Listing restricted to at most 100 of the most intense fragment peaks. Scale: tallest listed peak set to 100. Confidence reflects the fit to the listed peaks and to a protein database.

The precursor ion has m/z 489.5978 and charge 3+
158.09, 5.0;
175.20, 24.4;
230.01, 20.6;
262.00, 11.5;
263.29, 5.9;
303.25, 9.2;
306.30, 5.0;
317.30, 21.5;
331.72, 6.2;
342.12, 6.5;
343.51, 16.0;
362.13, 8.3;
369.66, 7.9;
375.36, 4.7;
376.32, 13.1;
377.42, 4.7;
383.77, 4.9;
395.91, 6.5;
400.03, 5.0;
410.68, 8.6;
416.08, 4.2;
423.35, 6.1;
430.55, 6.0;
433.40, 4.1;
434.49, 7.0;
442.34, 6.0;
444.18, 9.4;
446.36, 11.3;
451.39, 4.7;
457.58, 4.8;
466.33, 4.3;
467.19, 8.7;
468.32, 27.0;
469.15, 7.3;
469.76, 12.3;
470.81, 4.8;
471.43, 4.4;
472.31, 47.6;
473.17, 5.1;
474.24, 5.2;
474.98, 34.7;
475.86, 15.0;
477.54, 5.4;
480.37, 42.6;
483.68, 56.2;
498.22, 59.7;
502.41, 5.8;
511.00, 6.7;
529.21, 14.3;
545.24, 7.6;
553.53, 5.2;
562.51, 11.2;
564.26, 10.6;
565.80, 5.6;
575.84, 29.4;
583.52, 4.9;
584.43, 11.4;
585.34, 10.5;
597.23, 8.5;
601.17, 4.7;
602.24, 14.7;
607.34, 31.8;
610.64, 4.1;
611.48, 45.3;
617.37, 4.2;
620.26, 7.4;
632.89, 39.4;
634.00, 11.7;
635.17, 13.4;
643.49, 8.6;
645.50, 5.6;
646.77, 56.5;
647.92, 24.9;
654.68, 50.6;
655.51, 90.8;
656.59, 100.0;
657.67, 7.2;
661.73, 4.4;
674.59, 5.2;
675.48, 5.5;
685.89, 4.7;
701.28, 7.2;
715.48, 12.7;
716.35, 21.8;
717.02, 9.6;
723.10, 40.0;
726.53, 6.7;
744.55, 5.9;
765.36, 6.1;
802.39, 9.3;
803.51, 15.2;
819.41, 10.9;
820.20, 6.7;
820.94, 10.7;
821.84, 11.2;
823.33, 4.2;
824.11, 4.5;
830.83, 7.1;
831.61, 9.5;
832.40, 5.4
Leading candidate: unknown

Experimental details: The study's record names Homo sapiens and Mus musculus. Conditions of this sample: material: sorted blood reticulocytes; method: TMT multiplexed, SPS-MS3 with FAIMS; fraction: BPRP fraction 10. The peptides come from proteins digested with trypsin. For these spectra the fragmentation method was CID. Low-resolution MS/MS; allow 0.5 m/z on fragment masses.